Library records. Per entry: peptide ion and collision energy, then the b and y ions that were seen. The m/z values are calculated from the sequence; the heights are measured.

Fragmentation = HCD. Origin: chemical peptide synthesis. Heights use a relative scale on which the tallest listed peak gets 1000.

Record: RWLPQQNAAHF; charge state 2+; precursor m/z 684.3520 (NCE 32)
1065.559 / 1000 "b9" | 303.145 / 652 "y2" | 456.272 / 371 "b3" | 166.086 / 285 "y1" | 994.522 / 235 "b8" | 497.764 / 204 "b8²⁺" | 601.812 / 179 "b10²⁺" | 912.432 / 146 "y8" | 681.383 / 143 "b5" | 923.485 / 125 "b7"
462.246 / 113 "b7²⁺" | 374.182 / 96 "y3" | 405.224 / 96 "b6²⁺" | 809.442 / 76 "b6" | 559.262 / 46 "y5" | 343.188 / 42 "b2" | 445.219 / 31 "y4"

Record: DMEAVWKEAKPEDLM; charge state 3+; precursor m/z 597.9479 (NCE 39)
150.058 / 1000 "y1" | 247.075 / 387 "b2" | 376.117 / 358 "b3" | 447.154 / 249 "b4" | 604.265 / 218 "y5" | 263.142 / 102 "y2" | 1060.534 / 92 "y9" | 932.439 / 73 "y8" | 546.223 / 62 "b5" | 803.397 / 57 "y7"
732.360 / 48 "y6" | 765.351 / 35 "b13²⁺" | 623.810 / 34 "y10²⁺" | 989.440 / 29 "b8" | 773.385 / 26 "y13²⁺" | 530.771 / 23 "y9²⁺" | 708.863 / 19 "y12²⁺" | 1246.614 / 18 "y10" | 707.837 / 14 "b12²⁺" | 673.345 / 10 "y11²⁺"
378.169 / 8 "y3"

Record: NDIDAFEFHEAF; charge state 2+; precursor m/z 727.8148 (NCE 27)
230.077 / 1000 "b2" | 1112.468 / 864 "y9" | 343.161 / 516 "b3" | 926.404 / 375 "y7" | 166.086 / 352 "y1" | 997.441 / 326 "y8" | 503.225 / 284 "y4" | 1225.552 / 254 "y10" | 779.336 / 239 "y6" | 650.293 / 224 "y5"
458.188 / 150 "b4" | 529.225 / 103 "b5" | 676.294 / 51 "b6" | 237.123 / 38 "y2" | 1340.579 / 33 "y11"

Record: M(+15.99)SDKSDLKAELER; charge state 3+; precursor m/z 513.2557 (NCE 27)
429.756 / 1000 "y7²⁺" | 617.325 / 546 "y5" | 680.256 / 524 "b6" | 373.214 / 144 "y6²⁺" | 546.288 / 132 "y4" | 793.340 / 111 "b7" | 695.862 / 81 "y12²⁺" | 652.346 / 79 "y11²⁺" | 417.246 / 76 "y3" | 496.740 / 64 "b9²⁺"
461.221 / 62 "b8²⁺" | 530.785 / 62 "y9²⁺" | 594.833 / 57 "y10²⁺" | 175.119 / 47 "y1" | 745.420 / 33 "y6" | 561.261 / 30 "b10²⁺" | 235.075 / 30 "b2" | 350.102 / 21 "b3" | 309.166 / 17 "y5²⁺" | 617.803 / 13 "b11²⁺"
304.162 / 12 "y2" | 921.435 / 11 "b8" | 478.197 / 10 "b4" | 487.269 / 10 "y8²⁺" | 565.229 / 7 "b5" | 340.631 / 6 "b6²⁺" | 397.173 / 5 "b7²⁺" | 858.504 / 5 "y7"

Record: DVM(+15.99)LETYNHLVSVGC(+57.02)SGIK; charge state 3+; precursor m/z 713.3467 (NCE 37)
906.471 / 1000 "y9" | 807.403 / 952 "y8" | 362.138 / 679 "b3" | 621.302 / 661 "y6" | 1019.555 / 562 "y10" | 215.103 / 528 "b2" | 147.113 / 431 "y1" | 720.371 / 251 "y7" | 767.888 / 217 "y14²⁺" | 1156.614 / 203 "y11"
404.250 / 189 "y4" | 888.951 / 189 "y16²⁺" | 317.218 / 170 "y3" | 578.811 / 167 "y11²⁺" | 832.409 / 163 "y15²⁺" | 564.281 / 146 "y5" | 260.197 / 67 "y2" | 1270.657 / 51 "y12" | 759.369 / 46 "b13²⁺" | 159.113 / 40 "y3²⁺"

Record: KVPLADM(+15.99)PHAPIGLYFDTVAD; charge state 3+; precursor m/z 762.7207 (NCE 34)
728.903 / 1000 "b14²⁺" | 810.434 / 858 "b15²⁺" | 205.082 / 637 "y2" | 672.361 / 369 "b13²⁺" | 134.045 / 288 "y1" | 941.482 / 272 "b17²⁺" | 228.171 / 241 "b2" | 538.781 / 109 "b10²⁺" | 883.969 / 105 "b16²⁺" | 992.006 / 101 "b18²⁺"
1076.556 / 97 "b10" | 643.850 / 79 "b12²⁺" | 304.150 / 54 "y3" | 624.372 / 50 "b6" | 771.407 / 48 "b7" | 503.263 / 47 "b9²⁺" | 509.345 / 34 "b5" | 438.307 / 34 "b4" | 1005.519 / 29 "b9" | 1041.540 / 25 "b19²⁺"
325.223 / 22 "b3"

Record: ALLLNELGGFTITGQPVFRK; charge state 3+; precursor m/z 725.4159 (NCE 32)
185.128 / 1000 "b2" | 298.213 / 843 "b3" | 882.476 / 772 "y16²⁺" | 646.404 / 700 "y5" | 932.531 / 606 "y8" | 704.391 / 581 "y13²⁺" | 760.933 / 528 "y14²⁺" | 939.018 / 484 "y17²⁺" | 831.484 / 428 "y7" | 825.454 / 277 "y15²⁺"
1146.663 / 258 "y10" | 995.560 / 231 "y18²⁺" | 1045.615 / 188 "y9" | 1407.774 / 181 "y13" | 675.880 / 129 "y12²⁺" | 450.282 / 108 "y3" | 774.462 / 75 "y6" | 411.297 / 73 "b4" | 654.382 / 71 "b6" | 303.214 / 66 "y2"
573.835 / 62 "y10²⁺" | 1350.753 / 60 "y12" | 1293.731 / 52 "y11" | 466.769 / 46 "y8²⁺" | 323.705 / 42 "y5²⁺" | 523.311 / 36 "y9²⁺" | 549.351 / 32 "y4" | 1520.858 / 28 "y14" | 1028.578 / 26 "b10" | 1129.625 / 26 "b11"
525.340 / 21 "b5" | 147.113 / 18 "y1"

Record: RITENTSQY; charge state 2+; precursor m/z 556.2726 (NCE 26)
930.464 / 1000 "b8" | 802.405 / 980 "b7" | 715.373 / 757 "b6" | 182.081 / 603 "y1" | 614.326 / 346 "b5" | 358.190 / 281 "b6²⁺" | 310.140 / 272 "y2" | 500.283 / 161 "b4" | 401.706 / 99 "b7²⁺" | 397.172 / 63 "y3"
371.240 / 56 "b3" | 270.192 / 55 "b2" | 465.736 / 51 "b8²⁺" | 498.219 / 33 "y4" | 307.666 / 28 "b5²⁺" | 612.262 / 12 "y5"